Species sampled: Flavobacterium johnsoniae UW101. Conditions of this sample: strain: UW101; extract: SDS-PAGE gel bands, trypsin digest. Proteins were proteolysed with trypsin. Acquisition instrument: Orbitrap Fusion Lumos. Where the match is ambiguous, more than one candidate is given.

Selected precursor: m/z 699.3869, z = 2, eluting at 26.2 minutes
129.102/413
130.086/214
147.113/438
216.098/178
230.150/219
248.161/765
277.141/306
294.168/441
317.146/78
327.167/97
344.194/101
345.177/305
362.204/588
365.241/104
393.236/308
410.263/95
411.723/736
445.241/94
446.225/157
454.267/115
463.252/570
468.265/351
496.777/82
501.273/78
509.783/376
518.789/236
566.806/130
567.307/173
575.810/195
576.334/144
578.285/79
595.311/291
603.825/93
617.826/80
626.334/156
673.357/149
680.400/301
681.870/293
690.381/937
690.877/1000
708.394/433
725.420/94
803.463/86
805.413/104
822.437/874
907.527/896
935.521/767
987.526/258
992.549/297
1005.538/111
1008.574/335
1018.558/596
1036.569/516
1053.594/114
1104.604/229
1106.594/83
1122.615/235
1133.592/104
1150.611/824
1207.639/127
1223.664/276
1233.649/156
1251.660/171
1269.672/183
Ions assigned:
147.11,y1
248.16,y2
362.20,y3
463.25,y4
576.33,y5
690.38,y6
803.46,y7
1005.54,y8
1104.60,y9
294.17,b2
393.24,b3
595.31,b4
708.39,b5
822.44,b6
411.72,b6 2+
935.52,b7
468.27,b7 2+
1036.57,b8
518.79,b8 2+
1150.61,b9
575.81,b9 2+
1251.66,b10
626.33,b10 2+
129.10,y1-H2O
130.09,y1-NH3
230.15,y2-H2O
344.19,y3-H2O
345.18,y3-NH3
445.24,y4-H2O
446.23,y4-NH3
673.36,y6-NH3
987.53,y8-H2O
277.14,b2-NH3
578.29,b4-NH3
805.41,b6-NH3
1018.56,b8-H2O
509.78,b8-H2O 2+
1133.59,b9-NH3
566.81,b9-H2O 2+
1233.65,b10-H2O
617.83,b10-NH3 2+
365.24,a3
680.40,a5
907.53,a7
1008.57,a8
1122.62,a9
1223.66,a10
690.88,p-NH3 2+
216.10,int TN
317.15,int TNT
567.31,b9-H2O 2+ iso1
Best candidate: HRVW(ox)INLTNTK
Chance of being right: 0.90
Mods: oxidation on W4
Molecular formula: C62H100N20O17
Error: +1.2 ppm
Share of listed intensity explained: 91%
Backbone bonds with an ion: 9 of 10
Protein: T9SS type A sorting domain-containing protein (Fjoh_3108, A5FF99)
Position in protein: 56-66
Protein's organism: Flavobacterium johnsoniae
Order not shown by the fragments: H1-R2